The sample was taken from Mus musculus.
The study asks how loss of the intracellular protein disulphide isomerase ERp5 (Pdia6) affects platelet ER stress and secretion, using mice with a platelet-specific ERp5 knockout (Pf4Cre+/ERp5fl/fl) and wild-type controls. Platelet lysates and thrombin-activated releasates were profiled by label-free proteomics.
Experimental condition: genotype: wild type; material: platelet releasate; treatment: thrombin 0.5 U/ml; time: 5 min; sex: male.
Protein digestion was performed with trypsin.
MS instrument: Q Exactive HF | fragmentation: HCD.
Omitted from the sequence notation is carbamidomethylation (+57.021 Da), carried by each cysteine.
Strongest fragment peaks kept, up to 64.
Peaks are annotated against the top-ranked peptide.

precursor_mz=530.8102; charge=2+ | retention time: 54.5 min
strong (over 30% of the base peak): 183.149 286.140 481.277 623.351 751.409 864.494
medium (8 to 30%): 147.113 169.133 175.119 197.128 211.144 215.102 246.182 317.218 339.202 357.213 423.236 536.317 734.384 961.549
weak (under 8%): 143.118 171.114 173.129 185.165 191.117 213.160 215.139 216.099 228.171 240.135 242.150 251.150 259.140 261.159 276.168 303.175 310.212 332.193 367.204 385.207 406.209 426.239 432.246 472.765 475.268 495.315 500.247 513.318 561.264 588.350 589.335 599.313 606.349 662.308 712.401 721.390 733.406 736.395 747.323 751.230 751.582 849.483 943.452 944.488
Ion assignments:
| m/z | ion |
|---|---|
| 175.119 | y1 +R |
| 276.168 | y2 +T |
| 423.236 | y3 +F |
| 536.317 | y4 +I |
| 623.351 | y5 +S |
| 751.409 | y6 +Q |
| 864.494 | y7 +I |
| 961.549 | y8 +P |
| 481.277 | y8^2 |
| 197.128 | b2 +VP |
| 310.212 | b3 +I |
| 259.140 | y2-NH3 |
| 406.209 | y3-NH3 |
| 303.175 | y5-H2O^2 |
| 733.406 | y6-H2O |
| 734.384 | y6-NH3 |
| 367.204 | y6-H2O^2 |
| 472.765 | y8-NH3^2 |
| 169.133 | a2 |
| 183.149 | internal PI-CO |
| 211.144 | internal PI |
| 216.099 | internal QS |
| 242.150 | internal IQ |
| 261.159 | internal IF |
| 339.202 | internal PIQ |
Top candidate: VPIQSIFTR 99%
Elemental formula: C49H81N13O13
Calculated monoisotopic mass: 1059.6077 Da
Explained intensity: 67%
Source protein: Thrombospondin-1 (Thbs1, P35441)
Observed mass: 1059.606 Da
Termini: one end was not made by the enzyme
Stretches of unproven order: none